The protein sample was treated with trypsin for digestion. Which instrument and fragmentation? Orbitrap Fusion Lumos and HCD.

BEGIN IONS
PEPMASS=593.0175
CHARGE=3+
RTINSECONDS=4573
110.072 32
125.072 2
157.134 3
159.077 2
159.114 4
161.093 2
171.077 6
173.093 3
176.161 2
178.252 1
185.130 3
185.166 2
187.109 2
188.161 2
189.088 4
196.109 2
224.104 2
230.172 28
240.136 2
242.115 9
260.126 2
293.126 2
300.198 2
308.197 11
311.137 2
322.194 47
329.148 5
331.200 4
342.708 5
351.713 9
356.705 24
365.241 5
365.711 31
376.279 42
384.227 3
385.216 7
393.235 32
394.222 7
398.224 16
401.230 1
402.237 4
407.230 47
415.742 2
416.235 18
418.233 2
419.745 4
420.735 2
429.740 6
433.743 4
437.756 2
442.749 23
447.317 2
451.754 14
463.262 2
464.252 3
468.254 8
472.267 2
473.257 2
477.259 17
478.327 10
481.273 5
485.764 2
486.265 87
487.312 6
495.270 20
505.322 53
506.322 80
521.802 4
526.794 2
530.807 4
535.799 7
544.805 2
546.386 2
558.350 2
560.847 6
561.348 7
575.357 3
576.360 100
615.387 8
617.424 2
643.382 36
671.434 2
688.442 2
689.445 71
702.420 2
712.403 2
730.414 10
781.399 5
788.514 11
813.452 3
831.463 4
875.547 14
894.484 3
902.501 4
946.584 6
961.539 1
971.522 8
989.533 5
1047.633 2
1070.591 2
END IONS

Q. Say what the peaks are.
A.
110.072	imm. H
157.134	internal LA-CO
159.077	internal AS
159.114	internal SV-CO
161.093	internal ST-CO
171.077	internal ST-H2O
173.093	internal TA
185.130	internal LA
187.109	internal SV
189.088	internal ST
230.172	tag ion
242.115	internal STA-H2O
260.126	internal STA
322.194	b3++
356.705	b4-H2O++
365.241	a1
365.711	b4++
376.279	y1
393.235	b1
407.230	b5-H2O++
416.235	b5++
442.749	b6-H2O++
451.754	b6++
478.327	a2
486.265	b7-H2O++
487.312	y2-H2O
495.270	b7++
505.322	y2
506.322	b2
535.799	b8-H2O++
544.805	b8++
558.350	y3-H2O
576.360	y3
615.387	a3
643.382	b3
671.434	y4-H2O
689.445	y4
702.420	a4
712.403	b4-H2O
730.414	b4
788.514	y5
813.452	b5-H2O
831.463	b5
875.547	y6
902.501	b6
946.584	y7
961.539	a7
971.522	b7-H2O
989.533	b7
1047.633	y8
1070.591	b8-H2O

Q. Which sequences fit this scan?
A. [TMT6plex]-YIHSTASVLAEK[TMT6plex]
Confidence in the match: confident
Runners-up: nothing close

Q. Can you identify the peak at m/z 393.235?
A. The m/z 393.235 peak is b1, meaning the first residue (Y), charge 1+.

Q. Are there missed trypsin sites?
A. Missed cleavages: none.

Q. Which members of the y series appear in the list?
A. y1, y2, y3, y4, y5, y6, y7 and y8.

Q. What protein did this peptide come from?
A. Peptidase M42 family protein (Dhaf_2767, B8FX72), residues 305 to 316.